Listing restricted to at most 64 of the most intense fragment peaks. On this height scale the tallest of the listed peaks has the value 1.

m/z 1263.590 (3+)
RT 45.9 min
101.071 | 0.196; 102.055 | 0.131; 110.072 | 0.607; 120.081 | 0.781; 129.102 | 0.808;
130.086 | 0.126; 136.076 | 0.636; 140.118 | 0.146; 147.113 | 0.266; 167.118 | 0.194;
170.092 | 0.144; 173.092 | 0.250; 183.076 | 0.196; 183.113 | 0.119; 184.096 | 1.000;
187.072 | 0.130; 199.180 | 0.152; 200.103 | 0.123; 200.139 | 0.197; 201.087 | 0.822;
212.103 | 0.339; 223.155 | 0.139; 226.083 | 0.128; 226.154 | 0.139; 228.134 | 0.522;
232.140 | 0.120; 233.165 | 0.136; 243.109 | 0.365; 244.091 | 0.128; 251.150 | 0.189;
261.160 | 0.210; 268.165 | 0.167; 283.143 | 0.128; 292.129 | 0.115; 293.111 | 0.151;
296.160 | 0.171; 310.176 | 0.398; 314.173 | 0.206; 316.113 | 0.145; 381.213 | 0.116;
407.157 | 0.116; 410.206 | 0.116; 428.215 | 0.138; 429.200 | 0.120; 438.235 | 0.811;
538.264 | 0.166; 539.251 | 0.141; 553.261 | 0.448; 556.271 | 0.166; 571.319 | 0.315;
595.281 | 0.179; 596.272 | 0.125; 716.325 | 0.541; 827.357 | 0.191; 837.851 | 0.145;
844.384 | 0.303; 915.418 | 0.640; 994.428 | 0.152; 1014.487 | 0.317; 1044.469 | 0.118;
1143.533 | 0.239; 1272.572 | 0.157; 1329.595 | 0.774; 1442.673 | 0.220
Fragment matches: imm. Q = 101.071, a1 = 102.055, imm. F = 120.081, y1-H2O = 129.102, y1-NH3 = 130.086, imm. Y = 136.076, y1 = 147.113, a2 = 173.092, b2-H2O = 183.076, internal GE = 187.072, internal AQ = 200.103, internal IN-CO = 200.139, b2 = 201.087, internal IN = 228.134, internal FL-CO = 233.165, internal NQ = 243.109, internal DGA = 244.091, internal FL = 261.160, internal QY = 292.129, b3-H2O = 296.160, y2 = 310.176, b3 = 314.173, internal GEE = 316.113, y3 = 381.213, internal QYD = 407.157, b4-H2O = 410.206, b4 = 428.215, internal LGEE = 429.200, y4 = 438.235, b5-H2O = 538.264, b5-NH3 = 539.251, y5 = 553.261, b5 = 556.271, b6-H2O = 595.281, b6-NH3 = 596.272, y6 = 716.325, y7-NH3 = 827.357, y7 = 844.384, y8 = 915.418, b16++ = 994.428, y9 = 1014.487, y10 = 1143.533, y11 = 1272.572, y12 = 1329.595, y13 = 1442.673
Likeliest peptide: EAINQGMDEELERDEK[Succinyl]VFLLGEEVAQYDGAYK
Estimated confidence: almost certain, 99%
PTMs: succinylation on K16 | Formula: C164H250N40O61S | Monoisotopic mass: 3787.7411 Da | Bond coverage: 18 of 31 | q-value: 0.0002 | Taxon: Mus musculus

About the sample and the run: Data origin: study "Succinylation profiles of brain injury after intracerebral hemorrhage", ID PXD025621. Sample: Mus musculus. The protease used was trypsin. Mass spectrometer: Q Exactive HF. Fragmentation method: HCD.